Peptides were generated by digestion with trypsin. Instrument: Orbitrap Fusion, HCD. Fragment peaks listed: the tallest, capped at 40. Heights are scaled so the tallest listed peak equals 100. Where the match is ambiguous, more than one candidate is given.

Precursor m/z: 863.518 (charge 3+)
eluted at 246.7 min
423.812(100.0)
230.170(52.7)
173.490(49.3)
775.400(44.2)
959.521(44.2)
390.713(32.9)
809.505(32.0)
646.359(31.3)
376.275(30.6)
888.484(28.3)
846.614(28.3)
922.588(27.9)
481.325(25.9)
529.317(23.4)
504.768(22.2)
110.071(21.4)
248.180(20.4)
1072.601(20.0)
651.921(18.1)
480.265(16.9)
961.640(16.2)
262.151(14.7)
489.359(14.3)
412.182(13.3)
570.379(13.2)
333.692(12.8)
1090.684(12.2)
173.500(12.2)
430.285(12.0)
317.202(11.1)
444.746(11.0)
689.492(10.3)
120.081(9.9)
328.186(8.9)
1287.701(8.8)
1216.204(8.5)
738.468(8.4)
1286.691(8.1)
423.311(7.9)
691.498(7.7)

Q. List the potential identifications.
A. [TMT6plex]-SLTDELALVDVLEDK[TMT6plex]LK[TMT6plex] (confidence 0.99)

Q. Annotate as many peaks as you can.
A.
y1: 376.275
y2: 489.359
y3: 846.614
y3(2+): 423.812
y4: 961.640
y4(2+): 481.325
y5: 1090.684
y7(2+): 651.921
b1: 317.202
b2: 430.285
b4: 646.359
b5: 775.400
b6: 888.484
b7: 959.521
b8: 1072.601
b10: 1286.691
int. LVD: 328.186
whole tag: 230.170
b10 13C: 1287.701

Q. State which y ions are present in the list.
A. y1, y2, y3, y4, y5 and y7.